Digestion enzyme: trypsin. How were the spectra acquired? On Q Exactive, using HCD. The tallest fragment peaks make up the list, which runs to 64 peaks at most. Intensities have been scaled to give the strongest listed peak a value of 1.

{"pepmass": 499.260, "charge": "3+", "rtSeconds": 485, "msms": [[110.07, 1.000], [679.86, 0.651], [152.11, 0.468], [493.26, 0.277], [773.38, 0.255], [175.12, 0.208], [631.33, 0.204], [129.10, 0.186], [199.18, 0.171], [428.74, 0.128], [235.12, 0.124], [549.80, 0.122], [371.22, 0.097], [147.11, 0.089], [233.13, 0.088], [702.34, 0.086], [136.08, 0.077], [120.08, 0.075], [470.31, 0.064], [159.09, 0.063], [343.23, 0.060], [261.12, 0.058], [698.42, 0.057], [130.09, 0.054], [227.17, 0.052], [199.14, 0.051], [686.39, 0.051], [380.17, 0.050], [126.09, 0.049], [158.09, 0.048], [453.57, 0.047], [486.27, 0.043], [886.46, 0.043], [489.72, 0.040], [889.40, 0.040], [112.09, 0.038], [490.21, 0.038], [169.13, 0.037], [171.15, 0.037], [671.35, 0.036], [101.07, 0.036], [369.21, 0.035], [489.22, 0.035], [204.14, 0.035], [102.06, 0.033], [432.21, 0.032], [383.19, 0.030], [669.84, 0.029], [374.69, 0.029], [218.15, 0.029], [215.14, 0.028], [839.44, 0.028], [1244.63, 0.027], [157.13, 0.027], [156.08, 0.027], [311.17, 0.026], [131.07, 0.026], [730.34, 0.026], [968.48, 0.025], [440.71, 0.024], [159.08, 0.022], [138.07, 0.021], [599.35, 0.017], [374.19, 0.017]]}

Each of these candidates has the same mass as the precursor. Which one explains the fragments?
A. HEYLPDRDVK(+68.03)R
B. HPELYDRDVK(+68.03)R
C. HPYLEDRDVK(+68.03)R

Option C: HPYLEDRDVK(+68.03)R. A count of matched b and y ions gives 5 for A, 7 for B and 9 for C.

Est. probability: 0.99
Identified fragments:
- y1, 175.12
- y3, 470.31
- y5^2, 371.22
- y6^2, 428.74
- y7^2, 493.26
- y8^2, 549.80
- y9^2, 631.33
- y10^2, 679.86
- y10^3, 453.57
- b2, 235.12
- y1-NH3, 158.09
- y6-NH3, 839.44
- y7-NH3, 968.48
- y9-NH3, 1244.63
- y10-NH3^2, 671.35
- b3-H2O, 380.17
- internal PY-CO, 233.13
- internal PY, 261.12
- Imm-E, 102.06
- Imm-H, 110.07
- Imm-R-NH3, 112.09
- Imm-Y, 136.08